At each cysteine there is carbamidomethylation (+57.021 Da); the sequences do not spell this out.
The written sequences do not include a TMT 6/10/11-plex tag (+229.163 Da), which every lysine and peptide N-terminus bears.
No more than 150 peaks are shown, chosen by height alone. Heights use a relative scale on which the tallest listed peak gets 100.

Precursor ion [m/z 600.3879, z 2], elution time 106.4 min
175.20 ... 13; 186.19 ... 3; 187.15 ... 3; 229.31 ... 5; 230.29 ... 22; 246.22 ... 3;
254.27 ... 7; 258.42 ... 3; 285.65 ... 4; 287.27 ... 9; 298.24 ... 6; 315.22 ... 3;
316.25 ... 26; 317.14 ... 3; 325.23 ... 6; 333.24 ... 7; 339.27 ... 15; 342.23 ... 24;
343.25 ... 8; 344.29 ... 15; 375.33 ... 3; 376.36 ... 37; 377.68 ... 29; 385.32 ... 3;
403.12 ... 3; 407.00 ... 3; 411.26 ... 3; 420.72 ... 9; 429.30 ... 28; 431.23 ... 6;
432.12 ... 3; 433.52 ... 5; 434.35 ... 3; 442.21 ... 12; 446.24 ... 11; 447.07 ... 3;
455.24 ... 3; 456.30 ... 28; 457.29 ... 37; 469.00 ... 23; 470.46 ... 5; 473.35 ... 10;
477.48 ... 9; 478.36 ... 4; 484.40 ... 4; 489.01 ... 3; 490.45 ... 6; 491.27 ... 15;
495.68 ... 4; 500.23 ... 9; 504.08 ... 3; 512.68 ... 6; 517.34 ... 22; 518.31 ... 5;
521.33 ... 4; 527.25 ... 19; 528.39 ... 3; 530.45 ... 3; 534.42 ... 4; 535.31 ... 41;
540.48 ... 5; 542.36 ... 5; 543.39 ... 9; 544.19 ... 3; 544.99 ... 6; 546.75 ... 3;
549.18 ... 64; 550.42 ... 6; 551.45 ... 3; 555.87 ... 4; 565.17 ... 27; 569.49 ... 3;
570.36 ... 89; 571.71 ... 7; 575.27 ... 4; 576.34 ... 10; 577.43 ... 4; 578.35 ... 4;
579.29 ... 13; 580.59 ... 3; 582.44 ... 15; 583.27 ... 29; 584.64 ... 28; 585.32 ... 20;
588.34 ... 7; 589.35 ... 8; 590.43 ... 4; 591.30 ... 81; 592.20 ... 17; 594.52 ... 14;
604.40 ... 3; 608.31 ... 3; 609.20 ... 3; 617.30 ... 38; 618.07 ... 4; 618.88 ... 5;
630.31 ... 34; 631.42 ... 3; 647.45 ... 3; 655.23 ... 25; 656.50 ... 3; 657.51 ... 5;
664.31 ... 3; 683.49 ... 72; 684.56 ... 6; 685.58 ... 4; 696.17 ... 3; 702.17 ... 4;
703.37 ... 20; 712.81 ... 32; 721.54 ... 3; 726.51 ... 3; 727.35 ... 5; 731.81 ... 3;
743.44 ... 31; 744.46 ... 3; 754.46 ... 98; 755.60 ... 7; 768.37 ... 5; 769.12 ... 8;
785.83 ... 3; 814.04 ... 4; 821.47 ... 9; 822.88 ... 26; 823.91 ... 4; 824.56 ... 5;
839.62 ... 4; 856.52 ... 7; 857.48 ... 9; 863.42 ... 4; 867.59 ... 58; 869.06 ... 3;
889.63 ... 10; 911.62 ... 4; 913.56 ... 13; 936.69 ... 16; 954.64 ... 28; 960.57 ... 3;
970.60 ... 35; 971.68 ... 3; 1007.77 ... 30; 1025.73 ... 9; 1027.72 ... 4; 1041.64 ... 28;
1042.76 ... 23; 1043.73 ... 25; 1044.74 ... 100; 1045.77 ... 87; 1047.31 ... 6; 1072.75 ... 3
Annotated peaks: 175.20 (y1 +R), 246.22 (y2 +A), 333.24 (y3 +S), 446.24 (y4 +L), 517.34 (y5 +A), 630.31 (y6 +I), 743.44 (y7 +I), 856.52 (y8 +L), 913.56 (y9 +G), 287.27 (b1 +G), 344.29 (b2 +G), 457.29 (b3 +L), 570.36 (b4 +I), 683.49 (b5 +I), 754.46 (b6 +A), 867.59 (b7 +L), 954.64 (b8 +S), 1025.73 (b9 +A), 500.23 (y5-NH3), 936.69 (b8-H2O), 316.25 (a2), 429.30 (a3), 542.36 (a4), 591.30 (parent-H2O 2+), 447.07 (y4 isotope), 518.31 (y5 isotope), 631.42 (y6 isotope), 684.56 (b5 isotope), 744.46 (y7 isotope), 755.60 (b6 isotope)
Plausible peptides:
* GGLIIALSAR: 99%
Formula: C51[13C]4H99N14[15N]O14
Explained intensity: 35%
Protein match: U3 small nucleolar RNA-associated protein 15 (PAPYR_1865, A0ABQ8UVH2)
Location: 473-482
Taxon: Paratrimastix pyriformis
Precursor neutral mass: 1198.761 Da
Order not fixed by the main ion series: none

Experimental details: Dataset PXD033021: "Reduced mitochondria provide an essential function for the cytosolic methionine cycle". The sample was sourced from Paratrimastix pyriformis. Recorded for this sample: material: cells; tmt channels: differential centrifugation subcellular fractions (LOPIT). Proteolytic enzyme: trypsin. Tandem mass spectra were obtained on Orbitrap Fusion by means of CID fragmentation. Fragment masses are of low resolution, good to about 0.5 m/z.